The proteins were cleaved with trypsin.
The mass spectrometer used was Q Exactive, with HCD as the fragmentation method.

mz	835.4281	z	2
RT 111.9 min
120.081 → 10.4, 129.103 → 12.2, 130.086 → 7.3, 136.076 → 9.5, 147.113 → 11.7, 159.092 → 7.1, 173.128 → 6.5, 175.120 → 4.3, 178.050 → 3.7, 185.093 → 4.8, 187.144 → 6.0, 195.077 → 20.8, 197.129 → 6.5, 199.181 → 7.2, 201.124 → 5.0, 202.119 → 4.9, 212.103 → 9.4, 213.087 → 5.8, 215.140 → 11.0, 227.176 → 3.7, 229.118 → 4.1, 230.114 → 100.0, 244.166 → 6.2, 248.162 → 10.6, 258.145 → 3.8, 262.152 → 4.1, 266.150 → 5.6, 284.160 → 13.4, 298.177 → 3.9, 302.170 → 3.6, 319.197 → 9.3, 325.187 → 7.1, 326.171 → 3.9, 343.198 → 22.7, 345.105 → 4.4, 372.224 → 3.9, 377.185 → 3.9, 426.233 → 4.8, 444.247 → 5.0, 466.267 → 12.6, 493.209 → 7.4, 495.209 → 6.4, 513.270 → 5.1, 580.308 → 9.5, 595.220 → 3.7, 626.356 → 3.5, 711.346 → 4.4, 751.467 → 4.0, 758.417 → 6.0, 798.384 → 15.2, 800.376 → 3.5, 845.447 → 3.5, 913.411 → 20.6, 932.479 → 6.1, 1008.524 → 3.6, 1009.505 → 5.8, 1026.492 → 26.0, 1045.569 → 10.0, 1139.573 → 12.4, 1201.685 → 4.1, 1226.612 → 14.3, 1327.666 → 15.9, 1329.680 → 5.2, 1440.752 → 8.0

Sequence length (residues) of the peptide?
15 residues.

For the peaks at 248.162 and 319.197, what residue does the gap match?
Here the gap is 71.035, a match for alanine (A) with its residue mass of 71.037.

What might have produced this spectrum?
TQLTSILDSMNFATK [99%]

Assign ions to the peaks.
120.081 is imm. F, 129.103 is y1-H2O, 130.086 is y1-NH3, 147.113 is y1, 173.128 is SI-CO internal, 187.144 is LT-CO internal, 197.129 is LT-H2O internal, 199.181 is IL-CO internal, 201.124 is SI internal, 202.119 is a2, 212.103 is b2-H2O, 213.087 is b2-NH3, 215.140 is LT internal, 227.176 is IL internal, 229.118 is LD internal, 230.114 is b2, 248.162 is y2, 302.170 is y3-NH3, 319.197 is y3, 325.187 is b3-H2O, 326.171 is b3-NH3, 343.198 is b3, 426.233 is b4-H2O, 444.247 is b4, 466.267 is y4, 513.270 is b5-H2O, 580.308 is y5, 626.356 is b6-H2O, 711.346 is y6, 798.384 is y7, 913.411 is y8, 1026.492 is y9, 1139.573 is y10, 1226.612 is y11, 1327.666 is y12, 1440.752 is y13

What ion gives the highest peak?
The ion observed at m/z 230.114 is b2. It represents the first 2 residues (TQ), charge 1+.